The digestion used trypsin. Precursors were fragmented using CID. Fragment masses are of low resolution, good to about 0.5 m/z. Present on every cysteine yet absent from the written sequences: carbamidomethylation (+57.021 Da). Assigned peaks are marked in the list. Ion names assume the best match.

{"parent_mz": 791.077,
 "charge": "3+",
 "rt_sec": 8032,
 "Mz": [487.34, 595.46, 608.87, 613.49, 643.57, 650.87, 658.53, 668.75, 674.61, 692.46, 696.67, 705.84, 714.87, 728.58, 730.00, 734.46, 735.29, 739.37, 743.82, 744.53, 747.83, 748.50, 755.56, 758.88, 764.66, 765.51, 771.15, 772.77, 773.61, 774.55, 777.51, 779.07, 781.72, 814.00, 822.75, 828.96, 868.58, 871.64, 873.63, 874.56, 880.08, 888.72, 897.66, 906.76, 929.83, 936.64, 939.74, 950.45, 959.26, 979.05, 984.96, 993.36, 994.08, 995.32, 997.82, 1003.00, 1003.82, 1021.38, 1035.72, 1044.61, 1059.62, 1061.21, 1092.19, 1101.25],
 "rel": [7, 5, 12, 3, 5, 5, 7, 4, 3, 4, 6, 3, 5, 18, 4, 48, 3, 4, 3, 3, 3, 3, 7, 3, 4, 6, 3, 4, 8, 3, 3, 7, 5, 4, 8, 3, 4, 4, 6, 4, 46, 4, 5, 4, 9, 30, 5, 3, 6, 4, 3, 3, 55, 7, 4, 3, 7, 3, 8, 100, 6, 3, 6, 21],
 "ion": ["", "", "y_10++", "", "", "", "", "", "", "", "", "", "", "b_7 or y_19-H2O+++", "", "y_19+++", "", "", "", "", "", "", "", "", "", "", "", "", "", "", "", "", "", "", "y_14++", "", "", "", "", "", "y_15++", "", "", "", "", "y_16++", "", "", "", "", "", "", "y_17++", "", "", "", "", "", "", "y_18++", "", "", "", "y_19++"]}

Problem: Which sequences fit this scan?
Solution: GIITDLDNTLVGWDVKEPTER
ID confidence: firm, 99%

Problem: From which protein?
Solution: Hydrolase, HAD-superfamily, subfamily IIIA (NWMN_1500, A0A0H3KD20), residues 32 to 52.

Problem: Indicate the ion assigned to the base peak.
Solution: The identity of the m/z 1044.61 peak is y_18++: the last 18 residues (TDLDNTLVGWDVKEPTER), charge 2+.